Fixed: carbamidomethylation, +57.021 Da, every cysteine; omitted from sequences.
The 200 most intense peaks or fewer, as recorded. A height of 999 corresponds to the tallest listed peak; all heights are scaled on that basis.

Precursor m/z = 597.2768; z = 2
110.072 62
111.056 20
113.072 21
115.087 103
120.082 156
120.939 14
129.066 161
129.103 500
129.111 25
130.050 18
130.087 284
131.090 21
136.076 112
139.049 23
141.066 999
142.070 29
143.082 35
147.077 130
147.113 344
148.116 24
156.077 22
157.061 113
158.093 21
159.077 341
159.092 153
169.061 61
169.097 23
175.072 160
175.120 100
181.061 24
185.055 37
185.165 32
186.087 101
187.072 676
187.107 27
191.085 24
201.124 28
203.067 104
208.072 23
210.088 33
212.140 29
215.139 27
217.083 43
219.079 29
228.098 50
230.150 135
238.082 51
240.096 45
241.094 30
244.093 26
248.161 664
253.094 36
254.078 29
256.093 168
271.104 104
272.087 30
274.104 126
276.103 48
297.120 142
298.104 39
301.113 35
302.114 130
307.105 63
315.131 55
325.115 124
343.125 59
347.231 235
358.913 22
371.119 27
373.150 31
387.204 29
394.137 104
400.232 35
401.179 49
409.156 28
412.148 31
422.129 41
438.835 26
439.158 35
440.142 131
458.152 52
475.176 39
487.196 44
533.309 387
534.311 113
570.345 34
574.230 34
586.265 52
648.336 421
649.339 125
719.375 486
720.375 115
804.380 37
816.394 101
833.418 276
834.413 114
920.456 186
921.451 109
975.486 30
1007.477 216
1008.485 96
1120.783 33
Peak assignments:
  129.103 y1-H2O
  130.087 y1-NH3
  131.090 y1-NH3 iso1
  147.077 int. SS-CO
  147.113 y1
  148.116 y1 iso1
  157.061 int. SS-H2O
  158.093 int. NA-CO
  159.077 a2
  159.092 Imm-W
  169.061 b2-H2O
  175.072 int. SS
  185.055 int. DS-H2O
  186.087 int. NA
  187.072 b2
  201.124 int. VT
  203.067 int. DS
  230.150 y2-H2O
  248.161 y2
  256.093 b3-H2O
  274.104 b3
  301.113 int. NAD
  302.114 int. DW
  343.125 b4-H2O
  347.231 y3
  373.150 int. ADW
  387.204 int. WVT
  458.152 b5-NH3
  475.176 b5
  487.196 int. NADW
  533.309 y4
  534.311 y4 iso1
  648.336 y5
  649.339 y5 iso1
  719.375 y6
  720.375 y6 iso1
  816.394 y7-NH3
  833.418 y7
  920.456 y8
  921.451 y8 iso1
  1007.477 y9
  1008.485 y9 iso1
Hits: {"ADSSNADWVTK": "very strong, 99%"}
Modified residues: none; Intensity explained: 65%; Protein: Complement factor B (CFB, P00751); Observed mass: 1192.539 Da; Order not shown by the fragments: A1-D2

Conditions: The material is from Homo sapiens. Spectra were acquired by HCD fragmentation.